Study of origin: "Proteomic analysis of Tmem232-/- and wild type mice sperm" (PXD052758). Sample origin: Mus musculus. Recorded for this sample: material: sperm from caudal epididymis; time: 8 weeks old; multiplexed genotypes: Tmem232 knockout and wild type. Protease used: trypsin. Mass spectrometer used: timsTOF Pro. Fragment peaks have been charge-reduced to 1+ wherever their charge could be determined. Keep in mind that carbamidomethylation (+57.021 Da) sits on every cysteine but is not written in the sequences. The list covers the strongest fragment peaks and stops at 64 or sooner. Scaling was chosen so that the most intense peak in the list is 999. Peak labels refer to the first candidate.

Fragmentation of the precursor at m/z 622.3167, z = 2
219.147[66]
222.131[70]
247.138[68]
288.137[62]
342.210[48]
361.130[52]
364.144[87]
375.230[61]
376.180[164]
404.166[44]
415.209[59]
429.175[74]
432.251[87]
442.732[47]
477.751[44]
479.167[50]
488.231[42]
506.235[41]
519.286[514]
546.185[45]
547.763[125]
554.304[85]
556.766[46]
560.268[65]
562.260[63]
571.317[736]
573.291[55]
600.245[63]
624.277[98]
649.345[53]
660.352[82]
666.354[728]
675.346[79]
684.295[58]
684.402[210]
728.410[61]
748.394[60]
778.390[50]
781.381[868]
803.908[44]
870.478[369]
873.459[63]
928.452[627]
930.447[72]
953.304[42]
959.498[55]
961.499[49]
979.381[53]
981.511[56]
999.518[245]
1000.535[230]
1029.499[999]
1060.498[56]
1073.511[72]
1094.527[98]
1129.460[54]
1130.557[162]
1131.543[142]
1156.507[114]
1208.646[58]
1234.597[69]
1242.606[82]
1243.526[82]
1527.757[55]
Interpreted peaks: 375.230 [y3 +VTR]; 432.251 [y4 +G]; 519.286 [y5 +S]; 666.354 [y6 +F]; 781.381 [y7 +D]; 928.452 [y8 +F]; 1029.499 [y9 +T]; 1130.557 [y10 +T]; 556.766 [y10-18^2+]; 560.268 [b5-18]
Candidates:
1) ITTFDFSGVTR (99%)
PTMs: none | Molecular formula: C56H86N14O18 | Calculated monoisotopic mass: 1242.6245 Da | Explained intensity: 45% | Bond coverage: 8 of 10 | Source protein: Leucine-rich repeat-containing protein 51 (Lrrc51, Q9DAK8) | Location: 156-166 | Protein's organism: Mus musculus | Stretches of unproven order: V9-R11